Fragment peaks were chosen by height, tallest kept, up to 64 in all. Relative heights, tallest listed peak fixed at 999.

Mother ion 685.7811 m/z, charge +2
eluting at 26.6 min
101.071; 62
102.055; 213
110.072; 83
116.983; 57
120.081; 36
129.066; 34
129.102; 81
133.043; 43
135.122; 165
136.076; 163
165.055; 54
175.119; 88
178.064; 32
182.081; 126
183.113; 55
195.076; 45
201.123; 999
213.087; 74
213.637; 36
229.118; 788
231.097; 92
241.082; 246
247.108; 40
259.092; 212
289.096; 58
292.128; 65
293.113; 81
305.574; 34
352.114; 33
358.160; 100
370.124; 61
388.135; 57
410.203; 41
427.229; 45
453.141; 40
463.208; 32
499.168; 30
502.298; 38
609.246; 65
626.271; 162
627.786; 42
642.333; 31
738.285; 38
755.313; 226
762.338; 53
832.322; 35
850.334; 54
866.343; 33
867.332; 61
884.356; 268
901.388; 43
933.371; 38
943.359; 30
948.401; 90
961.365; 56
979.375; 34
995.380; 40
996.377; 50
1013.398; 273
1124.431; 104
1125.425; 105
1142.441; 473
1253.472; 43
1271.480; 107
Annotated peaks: 182.081 y1 | 626.271 y4 | 755.313 y5 | 884.356 y6 | 1013.398 y7 | 1142.441 y8 | 1271.480 y9 | 229.118 b2 | 358.160 b3 | 901.388 b7 | 292.128 y2-18 | 293.113 y2-17 | 453.141 y3-17 | 609.246 y4-17 | 738.285 y5-17 | 866.343 y6-18 | 867.332 y6-17 | 995.380 y7-18 | 996.377 y7-17 | 1124.431 y8-18 | 1253.472 y9-18 | 201.123 a2 | 231.097 internal-EE-28 | 241.082 internal-EE-18 | 259.092 internal-EE | 289.096 internal-C[Carbamidomethyl]Q | 370.124 internal-EEE-18 | 388.135 internal-EEE | 101.071 Q immonium | 102.055 E immonium | 133.043 C(cam) immonium | 136.076 Y immonium | 1125.425 y8-18 iso1
Top candidate: VEEEEERC[Carbamidomethyl]QY - 0.99
Molecular formula: C55H83N15O24S
Precursor error: +1.5 ppm
Backbone bonds with an ion: 8 of 9
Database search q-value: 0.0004
Protein: Myosin-9 (Myh9, Q8VDD5)
Position in protein: 924-933
Species: Mus musculus
Observed mass: 1369.548 Da
Residues whose order the peaks leave open: C8-Q9

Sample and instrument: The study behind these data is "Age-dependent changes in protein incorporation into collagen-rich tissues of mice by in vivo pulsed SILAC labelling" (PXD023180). The sample originates from Mus musculus. Recorded for this sample: treatment: pulsed SILAC heavy lysine diet. The peptides come from proteins digested with trypsin. The fragments were produced by HCD.